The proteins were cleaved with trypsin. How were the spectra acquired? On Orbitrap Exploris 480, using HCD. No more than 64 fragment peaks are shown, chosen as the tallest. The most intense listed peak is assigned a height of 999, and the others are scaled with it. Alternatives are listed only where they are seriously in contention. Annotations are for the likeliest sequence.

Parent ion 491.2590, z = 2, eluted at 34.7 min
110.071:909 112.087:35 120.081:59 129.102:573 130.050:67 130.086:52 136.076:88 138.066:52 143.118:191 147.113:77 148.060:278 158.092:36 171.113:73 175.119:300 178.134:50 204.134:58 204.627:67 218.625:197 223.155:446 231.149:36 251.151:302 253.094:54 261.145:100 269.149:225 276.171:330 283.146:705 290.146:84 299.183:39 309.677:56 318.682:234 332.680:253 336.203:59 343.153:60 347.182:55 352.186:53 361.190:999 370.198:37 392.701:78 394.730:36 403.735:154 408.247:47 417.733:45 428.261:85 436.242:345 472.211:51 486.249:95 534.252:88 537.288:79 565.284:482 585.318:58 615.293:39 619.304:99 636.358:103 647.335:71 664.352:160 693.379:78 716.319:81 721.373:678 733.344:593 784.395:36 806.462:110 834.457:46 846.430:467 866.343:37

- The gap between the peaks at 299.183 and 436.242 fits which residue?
  Gap 137.059: histidine (H), residue mass 137.059.

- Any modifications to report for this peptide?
  Modifications to report: none.

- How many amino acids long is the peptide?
  9 residues in total.

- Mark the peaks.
  148.06 (y1 +E) | 261.15 (y2 +I) | 299.18 (b3 +RAA) | 436.24 (b4 +H) | 218.63 (b4++) | 565.28 (b5 +E) | 283.15 (b5++) | 664.35 (b6 +V) | 332.68 (b6++) | 721.37 (b7 +G) | 361.19 (b7++) | 834.46 (b8 +I) | 417.73 (b8++) | 130.05 (y1-H2O) | 352.19 (b7-H2O++) | 408.25 (a4) | 537.29 (a5) | 636.36 (a6) | 693.38 (a7) | 806.46 (a8) | 143.12 (int(GI-CO)) | 171.11 (int(GI)) | 110.07 (imm. H) | 112.09 (imm. R-NH3)

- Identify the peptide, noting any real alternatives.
  RAAHEVGIE (0.99)

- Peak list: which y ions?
  y1 and y2.

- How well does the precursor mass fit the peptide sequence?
  With a calculated m/z of 491.2592, the error comes to -0.5 ppm.

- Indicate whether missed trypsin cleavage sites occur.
  Missed sites: 1, after R1.

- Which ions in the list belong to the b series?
  b3, b4, b5, b6, b7 and b8.